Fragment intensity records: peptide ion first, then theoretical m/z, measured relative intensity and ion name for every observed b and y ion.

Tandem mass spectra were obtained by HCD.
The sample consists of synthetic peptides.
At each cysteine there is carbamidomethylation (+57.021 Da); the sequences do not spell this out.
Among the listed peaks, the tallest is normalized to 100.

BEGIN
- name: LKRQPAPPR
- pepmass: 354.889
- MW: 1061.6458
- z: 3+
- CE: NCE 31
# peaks
175.119, 51 y1
185.116, 5 y3(2+)
263.677, 2 b4(2+)
269.161, 3 y5(2+)
272.172, 21 y2
312.203, 5 b5(2+)
347.722, 10 b6(2+)
369.224, 100 y3
398.287, 4 b3
411.241, 25 y7(2+)
440.262, 11 y4
475.288, 58 y8(2+)
526.346, 10 b4
537.314, 11 y5
665.373, 4 y6
694.436, 3 b6
END

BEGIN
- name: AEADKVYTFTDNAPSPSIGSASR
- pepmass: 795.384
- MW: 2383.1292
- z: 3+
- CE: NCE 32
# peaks
175.119, 3 y1
201.087, 15 b2
262.151, 2 y2
272.124, 3 b3
333.188, 1 y3
387.151, 3 b4
387.709, 28 y8(2+)
420.220, 2 y4
431.225, 3 y9(2+)
477.242, 16 y5
479.751, 14 y10(2+)
515.246, 6 b5
563.774, 1 b10(2+)
590.326, 7 y6
614.314, 10 b6
621.288, 1 b11(2+)
677.358, 9 y7
713.828, 11 b13(2+)
774.410, 36 y8
777.378, 9 b7
861.442, 14 y9
878.425, 7 b8
958.495, 100 y10
1025.494, 6 b9
1026.481, 3 b20(2+)
1029.532, 5 y11
1126.542, 2 b10
1143.575, 3 y12
1241.568, 5 b11
1258.602, 1 y13
1355.611, 1 b12
1426.649, 3 b13
END

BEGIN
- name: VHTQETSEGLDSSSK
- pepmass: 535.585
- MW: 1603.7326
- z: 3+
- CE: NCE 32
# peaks
147.113, 9 y1
234.145, 13 y2
237.135, 22 b2
298.145, 4 b5(2+)
318.664, 5 y6(2+)
321.177, 14 y3
338.182, 8 b3
347.174, 2 y7(2+)
348.669, 5 b6(2+)
408.209, 34 y4
411.696, 2 y8(2+)
466.241, 13 b4
485.217, 2 b9(2+)
523.236, 60 y5
595.283, 28 b5
636.320, 18 y6
693.341, 100 y7
696.331, 13 b6
783.363, 7 b7
822.384, 27 y8
909.416, 23 y9
912.406, 3 b8
969.427, 10 b9
1010.464, 2 y10
END

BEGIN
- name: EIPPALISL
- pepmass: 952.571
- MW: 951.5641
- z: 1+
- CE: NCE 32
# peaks
243.134, 3 b2
340.187, 1 b3
508.277, 5 b5
613.392, 4 y6
621.361, 15 b6
710.445, 100 y7
734.445, 6 b7
821.477, 2 b8
END